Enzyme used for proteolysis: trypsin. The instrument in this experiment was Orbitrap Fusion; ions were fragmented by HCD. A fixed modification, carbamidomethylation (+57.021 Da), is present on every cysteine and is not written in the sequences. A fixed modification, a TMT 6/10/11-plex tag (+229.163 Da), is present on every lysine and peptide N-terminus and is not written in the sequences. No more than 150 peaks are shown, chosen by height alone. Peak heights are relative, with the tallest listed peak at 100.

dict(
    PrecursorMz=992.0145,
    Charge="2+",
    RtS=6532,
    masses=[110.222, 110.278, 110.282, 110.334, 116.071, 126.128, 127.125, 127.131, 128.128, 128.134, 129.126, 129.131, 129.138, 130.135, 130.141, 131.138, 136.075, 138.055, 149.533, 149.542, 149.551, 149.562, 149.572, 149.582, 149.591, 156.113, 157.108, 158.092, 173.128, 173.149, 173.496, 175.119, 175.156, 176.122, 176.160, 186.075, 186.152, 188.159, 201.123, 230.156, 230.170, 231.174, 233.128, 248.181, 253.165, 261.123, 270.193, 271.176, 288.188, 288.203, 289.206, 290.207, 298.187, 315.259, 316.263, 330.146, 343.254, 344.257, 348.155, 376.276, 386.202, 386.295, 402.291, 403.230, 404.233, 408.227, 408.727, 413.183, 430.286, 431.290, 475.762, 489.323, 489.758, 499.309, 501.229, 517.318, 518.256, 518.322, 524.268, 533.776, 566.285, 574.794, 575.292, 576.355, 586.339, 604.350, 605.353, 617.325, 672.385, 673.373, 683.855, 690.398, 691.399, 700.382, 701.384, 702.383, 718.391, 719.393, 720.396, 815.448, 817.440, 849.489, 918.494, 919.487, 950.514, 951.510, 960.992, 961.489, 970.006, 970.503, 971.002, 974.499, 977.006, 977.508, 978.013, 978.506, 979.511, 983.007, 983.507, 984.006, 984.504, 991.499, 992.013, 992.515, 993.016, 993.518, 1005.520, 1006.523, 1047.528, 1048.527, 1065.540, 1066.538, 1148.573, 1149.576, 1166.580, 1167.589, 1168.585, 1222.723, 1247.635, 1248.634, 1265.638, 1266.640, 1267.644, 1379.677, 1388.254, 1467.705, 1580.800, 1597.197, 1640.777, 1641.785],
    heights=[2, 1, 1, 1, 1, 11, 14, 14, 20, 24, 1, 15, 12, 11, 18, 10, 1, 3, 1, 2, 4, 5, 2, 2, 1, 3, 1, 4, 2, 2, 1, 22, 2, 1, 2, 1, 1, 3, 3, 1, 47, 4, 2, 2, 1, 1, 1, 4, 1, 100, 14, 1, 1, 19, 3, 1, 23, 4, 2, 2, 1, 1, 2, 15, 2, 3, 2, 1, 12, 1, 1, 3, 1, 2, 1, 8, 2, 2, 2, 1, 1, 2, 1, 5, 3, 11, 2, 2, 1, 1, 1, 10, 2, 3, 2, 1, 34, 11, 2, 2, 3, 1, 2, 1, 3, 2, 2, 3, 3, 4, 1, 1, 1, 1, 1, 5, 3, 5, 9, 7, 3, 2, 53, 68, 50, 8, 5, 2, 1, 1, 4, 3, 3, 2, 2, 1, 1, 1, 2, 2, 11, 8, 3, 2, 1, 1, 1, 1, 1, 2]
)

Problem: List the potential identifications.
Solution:
1. ISSSNPYSTVTVDDIR [99%]

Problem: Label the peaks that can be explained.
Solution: 126.128 -> tag reporter, 127.125 -> tag reporter, 127.131 -> tag reporter, 128.128 -> tag reporter, 128.134 -> tag reporter, 129.126 -> tag reporter, 129.131 -> tag reporter, 129.138 -> tag reporter, 130.135 -> tag reporter, 130.141 -> tag reporter, 131.138 -> tag reporter, 136.075 -> imm(Y), 157.108 -> y1-H2O+, 158.092 -> y1-NH3+, 173.128 -> internal TV-CO, 175.119 -> y1+, 176.122 -> y1+ iso1, 201.123 -> internal TV, 230.170 -> intact tag, 231.174 -> intact tag iso1, 233.128 -> internal PY-CO, 261.123 -> internal PY, 270.193 -> y2-H2O+, 271.176 -> y2-NH3+, 288.203 -> y2+, 289.206 -> y2+ iso1, 290.207 -> y2+ iso2, 315.259 -> a1+, 316.263 -> a1+ iso1, 330.146 -> internal PYS-H2O, 343.254 -> b1+, 344.257 -> b1+ iso1, 348.155 -> internal PYS, 386.202 -> y3-NH3+, 402.291 -> a2+, 403.230 -> y3+, 404.233 -> y3+ iso1, 430.286 -> b2+, 431.290 -> b2+ iso1, 489.323 -> a3+, 499.309 -> b3-H2O+, 501.229 -> y4-NH3+, 517.318 -> b3+, 518.256 -> y4+, 518.322 -> b3+ iso1, 576.355 -> a4+, 586.339 -> b4-H2O+, 604.350 -> b4+, 605.353 -> b4+ iso1, 617.325 -> y5+, 690.398 -> a5+, 691.399 -> a5+ iso1, 700.382 -> b5-H2O+, 701.384 -> b5-H2O+ iso1, 702.383 -> b5-H2O+ iso2, 718.391 -> b5+, 719.393 -> b5+ iso1, 720.396 -> b5+ iso2, 815.448 -> b6+, 817.440 -> y7+, 918.494 -> y8+, 950.514 -> a7+, 951.510 -> a7+ iso1, 961.489 -> b7-NH3+, 978.506 -> b7+, 979.511 -> b7+ iso1, 983.007 -> parent-H2O++, 983.507 -> parent-NH3++, 984.006 -> parent-NH3++ iso1, 984.504 -> parent-NH3++ iso2, 992.013 -> parent++, 992.515 -> parent++ iso1, 993.016 -> parent++ iso2, 993.518 -> parent++ iso3, 1005.520 -> y9+, 1006.523 -> y9+ iso1, 1047.528 -> b8-H2O+, 1048.527 -> b8-H2O+ iso1, 1065.540 -> b8+, 1066.538 -> b8+ iso1, 1148.573 -> b9-H2O+, 1149.576 -> b9-H2O+ iso1, 1166.580 -> b9+, 1167.589 -> b9+ iso1, 1168.585 -> y10+, 1247.635 -> b10-H2O+, 1248.634 -> b10-NH3+, 1379.677 -> y12+, 1580.800 -> b13+, 1640.777 -> y15+, 1641.785 -> y15+ iso1

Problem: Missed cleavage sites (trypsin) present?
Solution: Zero missed sites.

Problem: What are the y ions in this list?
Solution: y1, y2, y3, y4, y5, y7, y8, y9, y10, y12 and y15.

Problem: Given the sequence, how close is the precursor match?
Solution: Theory gives m/z 992.0152; the error is then -0.8 ppm.